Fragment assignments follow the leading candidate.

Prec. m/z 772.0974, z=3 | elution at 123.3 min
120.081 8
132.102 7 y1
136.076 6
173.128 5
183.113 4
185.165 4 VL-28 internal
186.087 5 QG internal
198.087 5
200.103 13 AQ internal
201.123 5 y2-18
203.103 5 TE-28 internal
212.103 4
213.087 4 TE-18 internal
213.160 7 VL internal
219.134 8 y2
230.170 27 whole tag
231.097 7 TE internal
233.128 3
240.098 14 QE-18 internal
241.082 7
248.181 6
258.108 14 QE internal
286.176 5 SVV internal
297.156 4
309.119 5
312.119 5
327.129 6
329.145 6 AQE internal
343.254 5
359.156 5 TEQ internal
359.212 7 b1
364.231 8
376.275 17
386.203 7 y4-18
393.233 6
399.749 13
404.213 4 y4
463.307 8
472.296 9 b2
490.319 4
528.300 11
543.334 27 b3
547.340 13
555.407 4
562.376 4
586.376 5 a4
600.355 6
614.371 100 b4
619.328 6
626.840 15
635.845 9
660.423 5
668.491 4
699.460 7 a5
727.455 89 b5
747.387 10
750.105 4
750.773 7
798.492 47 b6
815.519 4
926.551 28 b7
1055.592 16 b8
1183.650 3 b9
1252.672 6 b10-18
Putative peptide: [TMT6plex]-ELAAIAQEQSVVLVTEQGSL
Chance of being right: 0.99
Calculated monoisotopic mass: 2313.2630 Da; Bonds covered: 12 of 19; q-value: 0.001; Neutral mass: 2313.270 Da

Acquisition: The sample comes from Drosophila melanogaster. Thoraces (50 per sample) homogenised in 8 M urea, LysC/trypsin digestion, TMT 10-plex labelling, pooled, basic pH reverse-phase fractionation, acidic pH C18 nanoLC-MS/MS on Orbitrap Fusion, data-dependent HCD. Sample conditions: run type: fraction series; strain: w1118; material: thorax (skeletal muscle), male; mixed conditions: age 1 week and 8 weeks; fraction: 14. Digestion enzyme: trypsin. Mass spectrometer: Orbitrap Fusion. Fragmentation method: HCD.